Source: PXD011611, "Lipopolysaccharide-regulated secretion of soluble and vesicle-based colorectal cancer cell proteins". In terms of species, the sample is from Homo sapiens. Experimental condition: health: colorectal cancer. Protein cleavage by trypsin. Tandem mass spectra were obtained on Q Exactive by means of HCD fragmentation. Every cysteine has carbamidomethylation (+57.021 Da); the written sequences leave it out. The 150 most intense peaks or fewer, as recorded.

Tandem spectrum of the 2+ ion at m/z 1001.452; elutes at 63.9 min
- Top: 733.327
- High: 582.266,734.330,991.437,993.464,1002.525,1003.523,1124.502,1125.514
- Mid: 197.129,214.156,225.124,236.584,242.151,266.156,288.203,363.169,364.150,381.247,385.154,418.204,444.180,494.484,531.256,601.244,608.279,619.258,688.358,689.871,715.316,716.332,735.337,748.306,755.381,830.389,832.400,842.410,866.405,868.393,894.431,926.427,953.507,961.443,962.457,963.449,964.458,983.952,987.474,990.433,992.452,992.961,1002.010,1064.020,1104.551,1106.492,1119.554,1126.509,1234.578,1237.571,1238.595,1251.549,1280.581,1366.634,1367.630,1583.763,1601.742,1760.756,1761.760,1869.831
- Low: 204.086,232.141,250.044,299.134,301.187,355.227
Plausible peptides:
* QLCSFEIYEVPW[Dioxidation]ENR [75%]
Ion assignments: 197.13 = VP internal, 214.16 = a2, 225.12 = b2-NH3, 242.15 = b2, 364.15 = SFE internal, 385.15 = b3-NH3, 418.20 = y3, 619.26 = b5-NH3, 715.32 = y5-H2O, 733.33 = y5, 734.33 = y5 M+1, 735.34 = y5 M+2, 748.31 = b6-NH3, 832.40 = y6, 961.44 = y7, 1106.49 = y8-H2O, 1124.50 = y8, 1125.51 = y8 M+1, 1126.51 = y8 M+2, 1237.57 = y9, 1366.63 = b11, 1760.76 = y13, 1761.76 = y13 M+1